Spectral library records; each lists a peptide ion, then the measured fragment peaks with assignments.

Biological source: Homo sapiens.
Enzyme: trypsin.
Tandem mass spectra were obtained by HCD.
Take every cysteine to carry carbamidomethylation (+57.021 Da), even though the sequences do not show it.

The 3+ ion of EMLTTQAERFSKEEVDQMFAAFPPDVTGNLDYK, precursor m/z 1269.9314
215.137	6	int. LT
233.094	14	a2
244.091	6	int. DQ
261.088	22	b2
310.173	18	y2
374.173	8	b3
375.131	8	int. DQM
409.206	8	int. PPDV
457.210	9	b4-H2O
475.221	7	b4
510.254	6	int. PPDVT
540.249	7	?
609.800	10	y11^2
681.319	11	?
709.346	13	y6
810.395	12	y7
892.425	6	y8-NH3
909.436	33	?
948.449	7	y17-H2O^2
1002.965	6	b17-H2O^2
1012.981	6	?
1024.499	9	y9
1056.502	10	?
1060.502	15	b9
1090.510	7	?
1121.541	21	y10
1200.589	9	y11-H2O
1207.583	8	b10
1208.582	10	b10 iso1
1218.591	100	y11
1294.608	11	b11
1311.641	8	?
1365.658	23	y12
1366.681	10	?
1436.689	13	y13
1437.721	6	?
1507.728	11	y14
1654.822	6	y15
1655.805	6	?
1894.892	6	b16
How sure: 0.99

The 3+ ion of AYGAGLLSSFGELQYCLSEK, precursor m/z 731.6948
101.072	12	immonium Q
102.056	18	immonium E
118.033	17	?
120.082	90	immonium F
129.103	20	y1-H2O
130.087	14	y1-NH3
133.044	16	immonium C(cam)
133.087	24	?
136.077	97	immonium Y
147.114	29	y1
187.073	20	int. GE
197.130	12	?
207.114	80	a2
215.177	17	?
235.109	31	b2
242.151	28	int. LQ
258.146	11	y2-H2O
271.178	11	?
276.157	11	y2
292.131	37	b3
299.173	17	int. GAGL
304.131	11	?
324.103	12	int. YC
334.142	14	int. FGE
361.156	11	int. CLS
363.190	61	y3
400.188	11	y6^2
435.134	12	?
455.214	17	y7-H2O^2
476.275	32	y4
488.251	15	?
505.278	21	a6
533.274	22	b6
636.307	51	y5
646.364	12	b7
799.370	100	y6
910.404	30	y7-NH3
927.429	48	y7
1040.511	24	y8
1226.585	20	y10
How sure: 0.99

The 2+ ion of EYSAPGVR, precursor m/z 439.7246
101.072	4	?
102.056	8	a1
110.072	7	?
112.052	5	?
120.082	8	?
129.103	14	?
130.066	5	?
130.087	8	?
131.082	6	int. SA-CO
136.077	31	immonium Y
143.119	12	?
147.114	12	?
155.083	3	int. PG
158.093	4	y1-NH3
159.078	5	int. SA
169.135	5	?
173.130	6	?
175.120	19	y1
187.109	7	?
187.145	7	?
193.964	4	?
197.130	6	?
201.125	8	?
214.636	31	y4^2
220.098	4	?
247.109	30	?
265.120	37	a2
275.104	11	b2-H2O
293.115	4	b2
331.211	10	y3
344.126	18	?
354.707	7	?
362.137	16	b3-H2O
387.169	9	?
411.237	14	y4-NH3
428.264	100	y4
499.302	15	y5
512.286	4	?
586.334	61	y6
708.408	4	?
How sure: 0.99

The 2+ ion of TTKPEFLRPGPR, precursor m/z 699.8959
129.102	100	?
136.076	13	?
147.113	7	?
175.119	28	y1
201.124	10	?
203.103	7	b2
212.140	6	int. TK-H2O
230.150	18	int. TK
242.150	6	?
269.161	7	?
282.182	11	?
284.173	6	?
284.197	6	?
313.187	12	b3-H2O
331.198	7	b3
416.250	6	?
421.754	9	y7^2
426.247	30	y4
526.288	8	y9-NH3^2
534.802	35	y9^2
590.335	10	y10-NH3^2
598.848	21	y10^2
643.357	6	int. PEFLR
649.374	8	y11^2
654.396	7	?
677.884	28	?
690.892	11	parent-H2O^2
691.387	12	parent-NH3^2
772.358	8	?
825.474	9	y7-NH3
842.500	7	y7
912.495	14	?
935.422	12	?
973.546	9	b8
1008.563	15	?
1026.574	12	?
1051.569	59	y9-NH3
1068.596	34	y9
1098.484	8	?
1242.687	7	?
How sure: 0.99

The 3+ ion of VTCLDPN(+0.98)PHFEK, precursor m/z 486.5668
102.056	10	immonium E
110.072	17	immonium H
119.082	27	?
120.082	32	immonium F
128.108	35	?
129.103	33	y1-H2O
130.087	22	y1-NH3
133.044	42	immonium C(cam)
136.077	24	?
147.114	35	y1
155.119	14	?
169.135	12	?
173.057	9	?
173.130	56	a2
175.120	12	?
183.114	18	b2-H2O
185.093	18	int. DP-CO
201.124	35	b2
213.088	33	int. DP
227.050	9	?
229.101	14	?
235.121	51	int. PH
246.129	75	int. CL-CO
262.087	38	int. TC
274.124	27	int. CL
280.647	13	y4^2
285.136	10	int. HF
329.173	68	y5^2
343.145	19	b3-H2O
382.190	11	int. PHF
389.151	47	int. CLD
423.226	28	y3
435.214	36	y7^2
490.199	13	int. TCLD
511.233	17	int. PHFE
520.248	13	?
560.286	22	y4
657.339	100	y5
869.419	32	y7
984.450	11	y8
How sure: 0.99